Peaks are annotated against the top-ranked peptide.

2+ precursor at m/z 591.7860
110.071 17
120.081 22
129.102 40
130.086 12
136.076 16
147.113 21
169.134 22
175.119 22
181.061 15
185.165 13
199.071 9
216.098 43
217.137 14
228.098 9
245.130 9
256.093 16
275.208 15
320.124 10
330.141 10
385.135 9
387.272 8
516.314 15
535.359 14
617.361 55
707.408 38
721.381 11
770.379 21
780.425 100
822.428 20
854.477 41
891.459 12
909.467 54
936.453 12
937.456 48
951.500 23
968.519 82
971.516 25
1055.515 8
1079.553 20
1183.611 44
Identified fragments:
175.119	y1+
387.272	y3+
516.314	y4+
617.361	y5+
780.425	y6+
909.467	y7+
891.459	y7-H2O+
256.093	b3-H2O+
385.135	b4-H2O+
136.076	imm. Y
Leading candidate: DGTEYTELVR
Conf.: 99%
PTMs: none
Chemical formula: C50H79N13O20
Calculated monoisotopic mass: 1181.5564 Da
Precursor mass error: +0.9 ppm
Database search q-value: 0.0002
Observed mass: 1181.557 Da
Order taken from the database: D1-T3, L8-V9

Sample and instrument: Protein digestion was performed with trypsin. What were the spectra measured on? Orbitrap Exploris 480.